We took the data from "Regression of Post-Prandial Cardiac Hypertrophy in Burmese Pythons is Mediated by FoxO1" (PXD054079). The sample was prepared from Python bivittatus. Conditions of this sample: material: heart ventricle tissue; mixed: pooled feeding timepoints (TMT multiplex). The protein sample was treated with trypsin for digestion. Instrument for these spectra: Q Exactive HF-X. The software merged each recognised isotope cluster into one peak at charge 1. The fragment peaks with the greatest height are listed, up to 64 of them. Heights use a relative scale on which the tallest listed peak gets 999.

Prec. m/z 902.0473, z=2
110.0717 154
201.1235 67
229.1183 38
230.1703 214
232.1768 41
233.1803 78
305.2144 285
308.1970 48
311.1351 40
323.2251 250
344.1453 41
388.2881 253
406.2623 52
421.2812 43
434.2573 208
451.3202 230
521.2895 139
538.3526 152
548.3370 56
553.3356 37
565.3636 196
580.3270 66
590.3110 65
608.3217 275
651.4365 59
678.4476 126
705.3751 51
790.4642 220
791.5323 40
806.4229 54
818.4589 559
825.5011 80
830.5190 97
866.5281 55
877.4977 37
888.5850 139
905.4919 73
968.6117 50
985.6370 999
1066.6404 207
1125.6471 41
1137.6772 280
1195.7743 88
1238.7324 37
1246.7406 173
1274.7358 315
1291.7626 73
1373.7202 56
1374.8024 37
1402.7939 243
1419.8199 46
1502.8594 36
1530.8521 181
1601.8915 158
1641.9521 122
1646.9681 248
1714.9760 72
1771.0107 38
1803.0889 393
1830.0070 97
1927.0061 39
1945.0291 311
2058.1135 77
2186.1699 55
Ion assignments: 305.2144: intact tag; 308.1970: internal-PLP; 406.2623: a1; 421.2812: internal-LPPL; 434.2573: b1; 451.3202: y1; 521.2895: b2; 548.3370: y2-NH3; 565.3636: y2; 580.3270: a3; 590.3110: b3-H2O; 608.3217: b3; 678.4476: y3; 705.3751: b4; 790.4642: a5; 791.5323: y4; 818.4589: b5; 888.5850: y5; 968.6117: y6-NH3; 985.6370: y6; 1125.6471: b8; 1195.7743: y8; 1238.7324: b9; 1803.0889: parent
Best candidate: [+304.2071]-ESSPLPPLLNK[+304.2071]
Confidence in the match: secure
Mass error: +0.1 ppm
Intensity explained: 48%
Protein: Muscular LMNA-interacting protein isoform X1 (MLIP, A0A9F3QTV9)
Protein's organism: Python bivittatus
Order not fixed by the main ion series: none